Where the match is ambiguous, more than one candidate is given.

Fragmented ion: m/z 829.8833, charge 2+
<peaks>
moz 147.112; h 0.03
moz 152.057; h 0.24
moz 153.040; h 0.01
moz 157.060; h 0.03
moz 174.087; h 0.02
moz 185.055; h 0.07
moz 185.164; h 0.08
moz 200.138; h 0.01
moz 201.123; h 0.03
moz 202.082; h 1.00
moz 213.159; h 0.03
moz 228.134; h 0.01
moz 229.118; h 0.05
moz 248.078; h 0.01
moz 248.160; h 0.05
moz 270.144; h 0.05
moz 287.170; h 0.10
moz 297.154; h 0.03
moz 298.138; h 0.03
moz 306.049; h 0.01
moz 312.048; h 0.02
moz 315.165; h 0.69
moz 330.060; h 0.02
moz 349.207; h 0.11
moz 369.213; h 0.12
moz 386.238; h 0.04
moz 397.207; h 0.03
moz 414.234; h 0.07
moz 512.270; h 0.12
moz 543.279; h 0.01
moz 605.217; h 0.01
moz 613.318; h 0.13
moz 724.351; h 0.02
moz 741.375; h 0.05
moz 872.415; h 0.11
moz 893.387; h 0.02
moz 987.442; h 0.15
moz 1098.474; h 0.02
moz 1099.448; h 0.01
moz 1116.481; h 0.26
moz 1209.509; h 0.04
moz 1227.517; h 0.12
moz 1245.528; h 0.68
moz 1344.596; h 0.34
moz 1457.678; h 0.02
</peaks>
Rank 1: SNLVEEDMQTYTTK
ID confidence: 99%
Formula: C69H111N17O28S
Calculated monoisotopic mass: 1657.7505 Da
Error: +0.9 ppm
Cleavages seen: 12 of 13
Protein: J domain-containing protein (dnj-23, Q22751)
Protein positions: 46-59
Species: Caenorhabditis elegans
Order not fixed by the main ion series: S1-N2
What each peak is:
<peaks>
moz 147.112; h 0.03; annotation y1
moz 152.057; h 0.24; annotation n/a
moz 153.040; h 0.01; annotation n/a
moz 157.060; h 0.03; annotation n/a
moz 174.087; h 0.02; annotation a2
moz 185.055; h 0.07; annotation b2-NH3
moz 185.164; h 0.08; annotation LV-CO internal
moz 200.138; h 0.01; annotation NL-CO internal
moz 201.123; h 0.03; annotation VE-CO internal
moz 202.082; h 1.00; annotation b2
moz 213.159; h 0.03; annotation LV internal
moz 228.134; h 0.01; annotation NL internal
moz 229.118; h 0.05; annotation VE internal
moz 248.078; h 0.01; annotation n/a
moz 248.160; h 0.05; annotation y2
moz 270.144; h 0.05; annotation n/a
moz 287.170; h 0.10; annotation a3
moz 297.154; h 0.03; annotation b3-H2O
moz 298.138; h 0.03; annotation b3-NH3
moz 306.049; h 0.01; annotation n/a
moz 312.048; h 0.02; annotation n/a
moz 315.165; h 0.69; annotation b3
moz 330.060; h 0.02; annotation n/a
moz 349.207; h 0.11; annotation y3
moz 369.213; h 0.12; annotation n/a
moz 386.238; h 0.04; annotation a4
moz 397.207; h 0.03; annotation b4-NH3
moz 414.234; h 0.07; annotation b4
moz 512.270; h 0.12; annotation y4
moz 543.279; h 0.01; annotation b5
moz 605.217; h 0.01; annotation n/a
moz 613.318; h 0.13; annotation y5
moz 724.351; h 0.02; annotation y6-NH3
moz 741.375; h 0.05; annotation y6
moz 872.415; h 0.11; annotation y7
moz 893.387; h 0.02; annotation n/a
moz 987.442; h 0.15; annotation y8
moz 1098.474; h 0.02; annotation y9-H2O
moz 1099.448; h 0.01; annotation y9-NH3
moz 1116.481; h 0.26; annotation y9
moz 1209.509; h 0.04; annotation n/a
moz 1227.517; h 0.12; annotation y10-H2O
moz 1245.528; h 0.68; annotation y10
moz 1344.596; h 0.34; annotation y11
moz 1457.678; h 0.02; annotation y12
</peaks>

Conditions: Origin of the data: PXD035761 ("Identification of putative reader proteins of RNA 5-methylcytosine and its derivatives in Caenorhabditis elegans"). Source species: Caenorhabditis elegans. Recorded for this sample: material: whole worm lysate, RNA bait pulldown; time: gravid adult; medium: NGM plates with E. coli HB101. Proteolysis: trypsin. These spectra were measured on Q Exactive. Multiply charged fragments may be listed at their singly charged m/z, since the data were charge-deconvoluted.